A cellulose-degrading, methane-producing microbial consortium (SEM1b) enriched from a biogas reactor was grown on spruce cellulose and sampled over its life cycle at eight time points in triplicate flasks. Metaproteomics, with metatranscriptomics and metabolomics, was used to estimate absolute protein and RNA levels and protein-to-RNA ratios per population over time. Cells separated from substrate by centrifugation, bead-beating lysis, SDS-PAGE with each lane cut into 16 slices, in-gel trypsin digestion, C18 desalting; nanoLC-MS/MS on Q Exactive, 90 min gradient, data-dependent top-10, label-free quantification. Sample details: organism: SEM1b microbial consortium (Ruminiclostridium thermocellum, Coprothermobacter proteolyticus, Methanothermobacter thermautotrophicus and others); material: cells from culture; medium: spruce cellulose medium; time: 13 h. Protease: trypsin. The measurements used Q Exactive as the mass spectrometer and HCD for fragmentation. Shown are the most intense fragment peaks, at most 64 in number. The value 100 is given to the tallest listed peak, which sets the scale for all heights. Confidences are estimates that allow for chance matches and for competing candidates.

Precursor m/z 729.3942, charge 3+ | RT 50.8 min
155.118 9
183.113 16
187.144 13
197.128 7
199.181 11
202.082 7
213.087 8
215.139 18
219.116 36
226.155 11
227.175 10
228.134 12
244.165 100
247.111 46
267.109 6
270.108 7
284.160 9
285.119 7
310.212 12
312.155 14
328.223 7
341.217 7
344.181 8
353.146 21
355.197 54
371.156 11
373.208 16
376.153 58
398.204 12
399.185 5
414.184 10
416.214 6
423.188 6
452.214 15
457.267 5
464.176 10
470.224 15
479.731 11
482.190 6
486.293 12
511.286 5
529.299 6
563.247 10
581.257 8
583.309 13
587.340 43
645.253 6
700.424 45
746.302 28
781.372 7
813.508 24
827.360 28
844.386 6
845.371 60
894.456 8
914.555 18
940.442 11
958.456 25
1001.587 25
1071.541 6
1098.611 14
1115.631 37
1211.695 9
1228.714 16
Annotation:
  183.113 b2-CH4SO
  187.144 int TL-CO
  197.128 int TL-H2O
  199.181 int IL-CO
  202.082 int NS
  213.087 int PN(deam)
  215.139 int TL
  219.116 a2
  226.155 y2-H2O
  227.175 int IL
  228.134 int LN
  244.165 y2
  247.111 b2
  270.108 int PN(deam)G
  310.212 int TLI-H2O
  312.155 b3-CH4SO
  328.223 int TLI
  341.217 int ILN
  344.181 int TLE
  355.197 y3-H2O
  371.156 int PN(deam)GT
  373.208 y3
  376.153 b3
  416.214 int LNST
  457.267 int ITLE
  470.224 int PN(deam)GTV
  486.293 y4
  581.257 b6-CH4SO
  583.309 int PN(deam)GTVI
  587.340 y5
  645.253 b6
  700.424 y6
  746.302 b7
  781.372 b8-CH4SO
  813.508 y7
  827.360 b8-H2O
  845.371 b8
  894.456 b9-CH4SO
  914.555 y8
  940.442 b9-H2O
  958.456 b9
  1001.587 y9
  1071.541 b10
  1098.611 y10-NH3
  1115.631 y10
  1211.695 y11-NH3
  1228.714 y11
ID: M(ox)VEPN(deam)GTVILNSTLITLEPK
Confidence: fairly confident, 95%
Modifications: oxidation on M1 and deamidation on N5 | Calculated monoisotopic mass: 2185.1552 Da | Mass error: +2.6 ppm | Matched intensity: 86% | Cleavages seen: 15 of 19 | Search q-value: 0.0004 | Protein's organism: Coprothermobacter proteolyticus | Precursor neutral mass: 2185.161 Da | Stretches of unproven order: M1-V2, P4-G6, P19-K20